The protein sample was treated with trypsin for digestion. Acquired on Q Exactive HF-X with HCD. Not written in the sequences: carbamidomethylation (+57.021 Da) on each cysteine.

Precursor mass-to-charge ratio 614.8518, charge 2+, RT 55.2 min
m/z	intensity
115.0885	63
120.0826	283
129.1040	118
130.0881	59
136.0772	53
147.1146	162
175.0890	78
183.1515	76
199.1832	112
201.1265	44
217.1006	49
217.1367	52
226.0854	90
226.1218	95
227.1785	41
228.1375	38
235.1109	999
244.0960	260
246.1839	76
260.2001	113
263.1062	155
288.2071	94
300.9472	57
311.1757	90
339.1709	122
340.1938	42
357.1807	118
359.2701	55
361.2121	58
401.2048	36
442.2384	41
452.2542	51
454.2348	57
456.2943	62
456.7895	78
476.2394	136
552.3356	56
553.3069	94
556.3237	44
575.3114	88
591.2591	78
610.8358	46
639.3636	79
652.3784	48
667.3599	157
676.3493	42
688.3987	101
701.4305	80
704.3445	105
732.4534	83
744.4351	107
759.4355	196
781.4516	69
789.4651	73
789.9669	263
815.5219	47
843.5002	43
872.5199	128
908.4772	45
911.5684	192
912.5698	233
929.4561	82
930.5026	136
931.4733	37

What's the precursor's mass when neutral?
Taking the proton mass 1.00728 off the m/z and then multiplying by 2 gives 1227.689 Da.

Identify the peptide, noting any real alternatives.
1) ENILALVN[Deamidated]DVK [very strong]

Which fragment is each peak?
- 129.1040: y1-H2O
- 130.0881: y1-NH3
- 147.1146: y1
- 226.0854: b2-H2O
- 244.0960: b2
- 246.1839: y2
- 339.1709: b3-H2O
- 357.1807: b3
- 361.2121: y3
- 452.2542: b4-H2O
- 476.2394: y4
- 575.3114: y5
- 688.3987: y6
- 759.4355: y7
- 872.5199: y8